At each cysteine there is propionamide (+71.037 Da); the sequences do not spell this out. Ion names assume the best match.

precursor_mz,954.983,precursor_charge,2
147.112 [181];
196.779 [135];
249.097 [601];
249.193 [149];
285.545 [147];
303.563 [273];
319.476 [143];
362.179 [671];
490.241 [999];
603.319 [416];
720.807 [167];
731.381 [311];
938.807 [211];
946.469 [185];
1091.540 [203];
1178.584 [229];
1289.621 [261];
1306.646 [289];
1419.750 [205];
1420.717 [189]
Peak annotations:
ion	m/z
y1	147.112
y10	1091.540
y11	1178.584
y12	1306.646
y13	1419.750
b2	249.097
b3	362.179
b4	490.241
b5	603.319
b6	731.381
y12-NH3	1289.621
parent-NH3++	946.469
Interpretation: (pyro)-QHLQIQSSQSSLDDVIK (very likely, 90%)
Calculated monoisotopic mass: 1907.9589 Da
Neutral mass: 1907.951 Da
Order not shown by the fragments: Q1-H2, S8-I16

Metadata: The sample was taken from Bos taurus. Recorded for this sample: strain: German Holstein; material: kidney cortex and medulla; medium: total mixed ration, 15% crude protein. The protease here was trypsin. For these measurements the instrument was Q Exactive HF.